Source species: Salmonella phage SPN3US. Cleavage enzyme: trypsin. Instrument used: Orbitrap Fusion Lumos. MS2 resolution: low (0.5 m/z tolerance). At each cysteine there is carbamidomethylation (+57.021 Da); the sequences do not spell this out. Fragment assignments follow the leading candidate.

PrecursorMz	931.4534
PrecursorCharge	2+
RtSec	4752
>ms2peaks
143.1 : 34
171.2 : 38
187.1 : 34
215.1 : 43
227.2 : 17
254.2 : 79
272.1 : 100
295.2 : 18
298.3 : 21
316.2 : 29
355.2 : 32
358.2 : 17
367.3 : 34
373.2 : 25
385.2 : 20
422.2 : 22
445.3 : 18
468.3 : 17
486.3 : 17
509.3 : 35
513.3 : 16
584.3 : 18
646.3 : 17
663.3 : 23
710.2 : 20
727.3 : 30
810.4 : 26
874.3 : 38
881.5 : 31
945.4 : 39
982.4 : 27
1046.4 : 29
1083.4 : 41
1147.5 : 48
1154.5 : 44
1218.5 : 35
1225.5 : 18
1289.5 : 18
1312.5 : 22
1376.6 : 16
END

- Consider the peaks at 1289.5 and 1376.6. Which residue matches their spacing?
  Observed difference: 87.1. Matching residue: serine (S). Residue mass: 87.0.

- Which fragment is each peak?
  422.2 y4
509.3 y5 +S
727.3 y6 +W(+31.99)
874.3 y7 +F
945.4 y8 +A
1046.4 y9 +T
1147.5 y10 +T
1218.5 y11 +A
1289.5 y12 +A
1376.6 y13 +S
171.2 b2 +GI
272.1 b3 +T
385.2 b4 +I
486.3 b5 +T
710.2 y6-NH3
254.2 b3-H2O
367.3 b4-H2O
468.3 b5-H2O
143.1 a2

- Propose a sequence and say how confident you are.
  GITITSAATTAFW(+31.99)SGM(+15.99)AK [0.90]

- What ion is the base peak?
  m/z 272.1 corresponds to b3, i.e. the first 3 residues (GIT), charge 1+.

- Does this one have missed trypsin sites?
  Count: 0.

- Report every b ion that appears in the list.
  b2, b3, b4 and b5.